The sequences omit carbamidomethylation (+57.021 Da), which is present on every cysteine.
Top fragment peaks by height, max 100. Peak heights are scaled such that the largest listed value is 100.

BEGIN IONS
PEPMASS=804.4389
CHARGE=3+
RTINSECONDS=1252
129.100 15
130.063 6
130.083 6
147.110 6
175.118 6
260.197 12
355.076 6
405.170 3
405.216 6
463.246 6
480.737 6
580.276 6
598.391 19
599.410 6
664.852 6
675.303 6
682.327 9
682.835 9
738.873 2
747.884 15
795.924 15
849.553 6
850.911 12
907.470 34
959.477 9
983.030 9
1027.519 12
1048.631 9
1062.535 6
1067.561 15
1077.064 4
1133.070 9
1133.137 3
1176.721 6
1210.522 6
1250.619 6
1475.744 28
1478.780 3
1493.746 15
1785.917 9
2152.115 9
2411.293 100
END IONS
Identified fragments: 260.197 y2, 598.391 y6, 1048.631 y10, 1176.721 y11, 682.327 b12++, 738.873 b13++, 850.911 b15++, 907.470 b16++, 2152.115 b20, 1067.561 b20-H2O++, 129.100 a2, 2411.293 parent, 405.216 int. YLQ
Candidates, best first:
  GVGPHKDHMYLQLSHIPAAVLK, probability 0.90
Mods: none | Elemental formula: C110H175N31O28S | Matched intensity: 51% | Backbone bonds with an ion: 6 of 21 | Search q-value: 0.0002 | Neutral mass: 2410.295 Da

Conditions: Sample conditions: organism: Schwanniomyces etchellsii; strain: CECT 11406; material: yeast cells. The proteins had been digested by trypsin. MS used: TripleTOF 6600+.